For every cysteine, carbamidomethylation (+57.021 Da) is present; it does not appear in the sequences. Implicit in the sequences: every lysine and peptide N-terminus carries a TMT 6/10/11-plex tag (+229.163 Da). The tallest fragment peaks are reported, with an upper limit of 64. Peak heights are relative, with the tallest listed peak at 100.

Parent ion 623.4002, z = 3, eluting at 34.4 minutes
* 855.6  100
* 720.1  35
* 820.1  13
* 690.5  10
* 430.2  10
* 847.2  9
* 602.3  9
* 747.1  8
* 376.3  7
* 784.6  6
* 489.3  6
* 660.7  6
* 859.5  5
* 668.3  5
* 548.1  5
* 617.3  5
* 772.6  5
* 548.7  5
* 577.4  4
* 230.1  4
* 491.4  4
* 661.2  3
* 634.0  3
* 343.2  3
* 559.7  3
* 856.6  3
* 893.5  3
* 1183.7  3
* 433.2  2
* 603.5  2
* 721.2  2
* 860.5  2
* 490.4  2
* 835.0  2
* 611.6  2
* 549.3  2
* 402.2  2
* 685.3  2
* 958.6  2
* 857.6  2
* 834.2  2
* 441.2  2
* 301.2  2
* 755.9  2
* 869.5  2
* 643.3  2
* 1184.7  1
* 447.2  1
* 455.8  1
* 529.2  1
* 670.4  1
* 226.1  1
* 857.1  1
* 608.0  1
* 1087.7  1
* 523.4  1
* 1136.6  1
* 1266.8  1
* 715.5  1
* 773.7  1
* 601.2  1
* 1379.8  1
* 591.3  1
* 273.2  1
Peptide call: AEVRPQVSGIILK
Assignment confidence: almost certain
Molecular formula: C79[13C]8H152N20[15N]2O22 | Error: +6.8 ppm | Explained intensity: 42% | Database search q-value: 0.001 | Source protein: Multidrug efflux pump subunit AcrA (acrA, P0AE07) | Protein's organism: Escherichia coli | Order not fixed by the main ion series: V3-R4, P5-Q6
Annotated peaks:
376.3: y1
489.3: y2
602.3: y3
772.6: y5
859.5: y6
958.6: y7
1183.7: y9
720.1: y11²⁺
784.6: y12²⁺
430.2: b2
343.2: b4²⁺
548.7: b8²⁺
577.4: b9²⁺
634.0: b10²⁺
1379.8: b11
690.5: b11²⁺
747.1: b12²⁺
668.3: b4-NH3
893.5: b6-NH3
617.3: precursor-H2O³⁺
490.4: y2 M+1
603.5: y3 M+1
773.7: y5 M+1
860.5: y6 M+1
1184.7: y9 M+1

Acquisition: This sample is of Escherichia coli origin. Conditions of this sample: strain: DH5-alpha; material: cell lysate digest; medium: LB broth. Proteolysis: trypsin. Instrument used: Orbitrap Fusion. Fragmentation used: CID. Fragment masses are of low resolution, good to about 0.5 m/z.